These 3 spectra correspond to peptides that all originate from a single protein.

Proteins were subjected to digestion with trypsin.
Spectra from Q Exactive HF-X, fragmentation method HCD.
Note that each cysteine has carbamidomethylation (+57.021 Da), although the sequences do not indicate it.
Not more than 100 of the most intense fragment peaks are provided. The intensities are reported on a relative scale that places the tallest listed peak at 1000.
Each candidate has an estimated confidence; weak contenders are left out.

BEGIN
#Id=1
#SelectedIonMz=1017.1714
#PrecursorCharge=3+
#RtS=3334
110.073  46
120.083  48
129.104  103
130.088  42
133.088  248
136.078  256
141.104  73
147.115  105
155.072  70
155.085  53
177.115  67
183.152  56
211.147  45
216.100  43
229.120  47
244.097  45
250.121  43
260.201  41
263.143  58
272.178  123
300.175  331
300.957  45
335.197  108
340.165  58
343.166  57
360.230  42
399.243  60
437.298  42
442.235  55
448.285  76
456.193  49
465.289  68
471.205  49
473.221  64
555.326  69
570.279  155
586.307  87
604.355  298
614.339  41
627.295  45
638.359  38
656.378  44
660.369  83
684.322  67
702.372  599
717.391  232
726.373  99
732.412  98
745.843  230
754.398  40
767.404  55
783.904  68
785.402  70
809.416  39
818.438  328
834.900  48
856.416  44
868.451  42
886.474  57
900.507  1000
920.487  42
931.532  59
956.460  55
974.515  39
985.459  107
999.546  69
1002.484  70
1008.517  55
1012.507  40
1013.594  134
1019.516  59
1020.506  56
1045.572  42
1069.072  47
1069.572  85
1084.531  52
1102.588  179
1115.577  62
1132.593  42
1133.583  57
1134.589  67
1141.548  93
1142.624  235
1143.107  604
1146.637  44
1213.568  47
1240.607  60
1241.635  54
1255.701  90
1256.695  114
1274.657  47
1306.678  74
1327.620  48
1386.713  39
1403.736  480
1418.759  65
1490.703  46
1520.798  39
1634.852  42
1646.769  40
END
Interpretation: GVPGGQMVNTAEVENYPGFGNITGPDLSTK
Confidence: 99%
Identified fragments: 120.083 (imm(F)) | 129.104 (a2) | 130.088 (y1-NH3) | 136.078 (imm(Y)) | 147.115 (y1) | 335.197 (y3) | 340.165 (internal-PGGQ) | 343.166 (internal-VEN) | 448.285 (y4) | 471.205 (internal-PGGQM) | 473.221 (internal-PGFGN) | 570.279 (internal-PGGQMV) | 586.307 (internal-PGFGNI) | 627.295 (b7) | 660.369 (y6) | 702.372 (y14++) | 717.391 (y7) | 726.373 (b8) | 783.904 (y15++) | 818.438 (y8) | 931.532 (y9) | 1012.507 (b11) | 1019.516 (y19++) | 1045.572 (y10) | 1102.588 (y11) | 1141.548 (b12) | 1240.607 (b13) | 1306.678 (y13) | 1386.713 (y14-NH3) | 1403.736 (y14) | 1646.769 (b16)

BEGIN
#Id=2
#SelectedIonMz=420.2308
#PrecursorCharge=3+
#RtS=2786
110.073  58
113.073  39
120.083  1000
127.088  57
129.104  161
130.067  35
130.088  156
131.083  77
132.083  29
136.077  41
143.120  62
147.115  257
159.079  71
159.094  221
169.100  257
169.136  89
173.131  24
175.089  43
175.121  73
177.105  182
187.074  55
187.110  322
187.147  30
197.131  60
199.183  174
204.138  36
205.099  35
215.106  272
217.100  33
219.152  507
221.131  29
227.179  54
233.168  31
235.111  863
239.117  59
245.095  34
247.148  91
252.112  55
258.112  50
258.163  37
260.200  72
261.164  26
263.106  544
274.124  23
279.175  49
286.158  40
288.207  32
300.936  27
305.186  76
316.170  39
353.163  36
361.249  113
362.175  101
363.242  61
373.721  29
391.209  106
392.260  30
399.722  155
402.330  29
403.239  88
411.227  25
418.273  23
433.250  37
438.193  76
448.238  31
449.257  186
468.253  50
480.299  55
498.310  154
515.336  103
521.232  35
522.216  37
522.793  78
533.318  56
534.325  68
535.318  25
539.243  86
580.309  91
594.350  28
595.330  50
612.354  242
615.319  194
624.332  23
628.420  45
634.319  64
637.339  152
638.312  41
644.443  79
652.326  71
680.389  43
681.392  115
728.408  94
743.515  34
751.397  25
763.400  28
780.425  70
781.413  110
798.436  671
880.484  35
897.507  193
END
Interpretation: VDFVWNHTIK
Confidence: 99%
Identified fragments: 110.073 (imm(H)) | 120.083 (imm(F)) | 129.104 (y1-H2O) | 130.088 (y1-NH3) | 147.115 (y1) | 159.094 (imm(W)) | 187.110 (a2) | 215.106 (b2) | 219.152 (internal-FV-CO) | 235.111 (internal-DF-CO) | 239.117 (internal-HT) | 247.148 (internal-FV) | 252.112 (internal-NH) | 258.163 (internal-VW-CO) | 260.200 (y2) | 263.106 (internal-DF) | 286.158 (internal-VW) | 353.163 (internal-NHT) | 361.249 (y3) | 362.175 (b3) | 391.209 (y6-NH3++) | 399.722 (y6++) | 438.193 (internal-WNH) | 449.257 (y7++) | 480.299 (y4-H2O) | 498.310 (y4) | 522.793 (y8++) | 539.243 (internal-WNHT) | 580.309 (y9++) | 595.330 (y5-NH3) | 612.354 (y5) | 780.425 (y6-H2O) | 781.413 (y6-NH3) | 798.436 (y6) | 880.484 (y7-NH3) | 897.507 (y7)

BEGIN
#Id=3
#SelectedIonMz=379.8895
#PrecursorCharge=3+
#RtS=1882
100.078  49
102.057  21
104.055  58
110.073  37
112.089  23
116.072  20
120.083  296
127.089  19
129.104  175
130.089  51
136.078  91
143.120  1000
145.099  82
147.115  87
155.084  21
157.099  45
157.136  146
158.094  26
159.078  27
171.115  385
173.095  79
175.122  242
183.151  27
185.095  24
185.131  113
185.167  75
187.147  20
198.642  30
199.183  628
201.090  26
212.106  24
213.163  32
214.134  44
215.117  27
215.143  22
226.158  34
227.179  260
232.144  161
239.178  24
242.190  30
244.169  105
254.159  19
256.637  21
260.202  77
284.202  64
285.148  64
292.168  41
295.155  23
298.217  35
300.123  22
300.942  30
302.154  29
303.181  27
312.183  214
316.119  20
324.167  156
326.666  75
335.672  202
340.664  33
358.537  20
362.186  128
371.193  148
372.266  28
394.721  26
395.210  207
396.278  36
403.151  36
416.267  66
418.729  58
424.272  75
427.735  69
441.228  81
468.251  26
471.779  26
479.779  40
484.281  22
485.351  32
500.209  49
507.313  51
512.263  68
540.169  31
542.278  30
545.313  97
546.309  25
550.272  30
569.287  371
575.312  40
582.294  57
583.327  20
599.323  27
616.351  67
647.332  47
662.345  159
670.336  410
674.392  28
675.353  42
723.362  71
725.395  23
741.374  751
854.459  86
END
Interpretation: AVIIATGAEHR
Confidence: 99%
Identified fragments: 102.057 (imm(E)) | 110.073 (imm(H)) | 112.089 (imm(R-NH3)) | 143.120 (a2) | 145.099 (internal-AT-CO) | 155.084 (internal-AT-H2O) | 157.136 (internal-IA-CO) | 158.094 (y1-NH3) | 159.078 (internal-TG) | 171.115 (b2) | 173.095 (internal-AT) | 175.122 (y1) | 185.131 (internal-IA) | 185.167 (internal-VI-CO) | 199.183 (internal-II-CO) | 201.090 (internal-AE) | 213.163 (internal-VI) | 227.179 (internal-II) | 256.637 (y4++) | 284.202 (b3) | 285.148 (y5++) | 295.155 (y2-NH3) | 298.217 (internal-IIA) | 312.183 (y2) | 326.666 (y6-H2O++) | 335.672 (y6++) | 362.186 (y7-H2O++) | 371.193 (y7++) | 418.729 (y8-H2O++) | 427.735 (y8++) | 441.228 (y3) | 484.281 (y9++) | 512.263 (y4) | 569.287 (y5) | 670.336 (y6) | 723.362 (y7-H2O) | 741.374 (y7) | 854.459 (y8)

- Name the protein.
  Thioredoxin reductase (trxB, A0A1D2LGG2, Brochothrix thermosphacta).

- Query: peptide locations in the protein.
  GVPGGQMVNTAEVENYPGFGNITGPDLSTK (39-68), AVIIATGAEHR (108-118), VDFVWNHTIK (197-206).

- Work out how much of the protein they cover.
  51 out of 319 residues (16%).